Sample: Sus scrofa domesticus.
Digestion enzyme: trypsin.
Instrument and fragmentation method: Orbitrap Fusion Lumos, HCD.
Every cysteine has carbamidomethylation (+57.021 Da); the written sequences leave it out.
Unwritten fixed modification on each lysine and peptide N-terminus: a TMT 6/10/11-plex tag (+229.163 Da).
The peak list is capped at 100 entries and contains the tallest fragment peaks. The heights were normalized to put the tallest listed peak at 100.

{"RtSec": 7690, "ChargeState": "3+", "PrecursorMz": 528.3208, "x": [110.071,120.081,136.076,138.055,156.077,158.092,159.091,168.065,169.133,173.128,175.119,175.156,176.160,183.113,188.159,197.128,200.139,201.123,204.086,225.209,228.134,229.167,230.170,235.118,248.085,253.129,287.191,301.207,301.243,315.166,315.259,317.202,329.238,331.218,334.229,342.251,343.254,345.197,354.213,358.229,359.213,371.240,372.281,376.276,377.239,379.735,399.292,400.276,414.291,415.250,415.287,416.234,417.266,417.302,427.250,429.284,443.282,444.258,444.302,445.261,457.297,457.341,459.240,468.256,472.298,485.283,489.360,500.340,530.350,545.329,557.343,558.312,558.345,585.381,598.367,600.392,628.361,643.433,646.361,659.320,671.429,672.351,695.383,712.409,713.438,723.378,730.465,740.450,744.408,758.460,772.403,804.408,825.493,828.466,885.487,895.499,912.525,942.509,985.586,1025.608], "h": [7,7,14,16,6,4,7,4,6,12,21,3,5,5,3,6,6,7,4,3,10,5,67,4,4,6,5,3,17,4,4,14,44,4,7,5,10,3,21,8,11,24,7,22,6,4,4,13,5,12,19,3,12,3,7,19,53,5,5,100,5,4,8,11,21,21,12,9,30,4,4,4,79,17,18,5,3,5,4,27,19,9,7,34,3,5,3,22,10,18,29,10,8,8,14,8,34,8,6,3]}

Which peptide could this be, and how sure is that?
SQIISLNLNPVR (confidence 99%)

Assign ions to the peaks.
m/z 175.12: y1+ +R
m/z 371.24: y3+ +PV
m/z 485.28: y4+ +N
m/z 598.37: y5+ +L
m/z 712.41: y6+ +N
m/z 825.49: y7+ +L
m/z 912.53: y8+ +S
m/z 1025.61: y9+ +I
m/z 317.20: b1+ +S
m/z 445.26: b2+ +Q
m/z 558.35: b3+ +I
m/z 671.43: b4+ +I
m/z 758.46: b5+ +S
m/z 985.59: b7+ +LN
m/z 158.09: y1-NH3+
m/z 354.21: y3-NH3+
m/z 468.26: y4-NH3+
m/z 695.38: y6-NH3+
m/z 895.50: y8-NH3+
m/z 427.25: b2-H2O+
m/z 740.45: b5-H2O+
m/z 417.27: a2+
m/z 530.35: a3+
m/z 643.43: a4+
m/z 730.47: a5+
m/z 169.13: int PV-CO
m/z 173.13: int IS-CO
m/z 183.11: int IS-H2O
m/z 197.13: int PV
m/z 200.14: int LN-CO
m/z 201.12: int IS
m/z 228.13: int LN
m/z 315.17: int SLN
m/z 230.17: tag ion

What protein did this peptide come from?
Polymeric immunoglobulin receptor (Q9N2H7), residues 519 to 530 (not unique: other genes encoding it, 2).